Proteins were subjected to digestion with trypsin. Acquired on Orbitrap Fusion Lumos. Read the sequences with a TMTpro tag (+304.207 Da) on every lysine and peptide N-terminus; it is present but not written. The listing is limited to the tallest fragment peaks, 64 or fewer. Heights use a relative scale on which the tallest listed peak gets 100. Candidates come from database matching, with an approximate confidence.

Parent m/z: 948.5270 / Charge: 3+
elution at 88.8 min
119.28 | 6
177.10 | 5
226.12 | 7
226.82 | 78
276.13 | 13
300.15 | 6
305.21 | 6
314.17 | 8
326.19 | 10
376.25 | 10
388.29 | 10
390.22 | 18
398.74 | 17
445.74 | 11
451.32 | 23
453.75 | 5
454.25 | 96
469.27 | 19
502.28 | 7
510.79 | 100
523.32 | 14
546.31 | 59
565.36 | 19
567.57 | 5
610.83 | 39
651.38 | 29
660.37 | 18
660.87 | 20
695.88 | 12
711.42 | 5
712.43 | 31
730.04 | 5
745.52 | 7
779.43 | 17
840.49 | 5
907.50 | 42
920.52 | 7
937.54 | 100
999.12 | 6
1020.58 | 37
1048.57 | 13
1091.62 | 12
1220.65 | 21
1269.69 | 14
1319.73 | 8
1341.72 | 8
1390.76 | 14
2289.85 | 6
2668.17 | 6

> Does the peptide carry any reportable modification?
No modification to report.

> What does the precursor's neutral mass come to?
It is 2842.559 Da, since (m/z − 1.00728) × 3 gives that value.

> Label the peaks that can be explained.
y1 +K (451.32) | y2 +N (565.36) | y3 +F (712.43) | y4 +Q (840.49) | y5 +P (937.54) | y5++ (469.27) | y8 +GFQ (1269.69) | b1 +A (376.25) | b2 +F (523.32) | b3 +Q (651.38) | b4 +Q (779.43) | b5 +Q (907.50) | b6 +L (1020.58) | b7 +A (1091.62) | b8 +E (1220.65) | b9 +V (1319.73) | b10 +A (1390.76) | y5-NH3 (920.52) | y6-NH3 (1048.57) | internal QP (226.12) | internal FQ (276.13) | internal AEV (300.15) | internal LAE (314.17) | intact tag (305.21)

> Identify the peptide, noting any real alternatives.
{"AFQQQLAEVAIAGFQPQFNK": "very high"}

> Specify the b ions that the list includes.
b1, b2, b3, b4, b5, b6, b7, b8, b9 and b10.

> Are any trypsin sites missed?
Missed sites: 0.

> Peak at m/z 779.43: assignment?
m/z 779.43 corresponds to b4, i.e. the first 4 residues (AFQQ), charge 1+.